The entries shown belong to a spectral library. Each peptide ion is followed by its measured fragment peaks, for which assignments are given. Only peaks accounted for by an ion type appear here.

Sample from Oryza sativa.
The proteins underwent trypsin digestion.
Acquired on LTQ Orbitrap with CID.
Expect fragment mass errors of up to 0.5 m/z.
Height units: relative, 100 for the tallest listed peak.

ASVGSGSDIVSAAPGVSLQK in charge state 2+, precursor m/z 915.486
#1 1356.39; 8 b16 isotope
#2 1355.34; 27 b16
#3 1337.48; 2 b16-H2O
#4 1284.75; 2 y13
#5 1169.41; 8 y12
#6 1103.43; 5 b13 isotope
#7 1102.29; 38 b13
#8 1057.42; 10 y11 isotope
#9 1056.37; 19 y11
#10 1032.23; 5 b12 isotope
#11 1031.26; 15 b12
#12 1014.14; 2 b12-H2O isotope
#13 1013.20; 17 b12-H2O
#14 960.27; 4 b11
#15 958.41; 15 y10 isotope
#16 957.39; 42 y10
#17 874.22; 4 b10 isotope
#18 873.35; 12 b10
#19 871.50; 5 y9 isotope
#20 870.46; 16 y9
#21 855.30; 14 b10-H2O
#22 800.54; 7 y8 isotope
#23 799.39; 50 y8
#24 786.96; 4 y17++
#25 775.15; 1 b9 isotope
#26 774.30; 5 b9
#27 756.17; 11 b9-H2O
#28 729.27; 12 y7 isotope
#29 728.31; 100 y7
#30 710.30; 4 y7-H2O
#31 475.21; 11 y4
Posterior probability: 99%

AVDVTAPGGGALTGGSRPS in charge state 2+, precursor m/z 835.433
#1 1467.55; 14 b17
#2 1285.77; 10 y15
#3 1184.71; 14 y14
#4 1114.63; 2 y13 isotope
#5 1113.59; 100 y13
#6 1110.63; 4 b13
#7 1095.43; 9 y13-H2O
#8 1009.43; 5 b12
#9 902.25; 10 y10
#10 826.50; 2 prec-H2O++
#11 799.84; 9 y18++
#12 769.27; 2 b9 isotope
#13 768.18; 4 b9
#14 734.49; 14 b17++
#15 661.37; 13 y7
#16 560.26; 10 y6
#17 557.23; 32 b6
#18 539.12; 20 b6-H2O
#19 458.23; 5 a5
#20 359.36; 2 y3
Posterior probability: 99%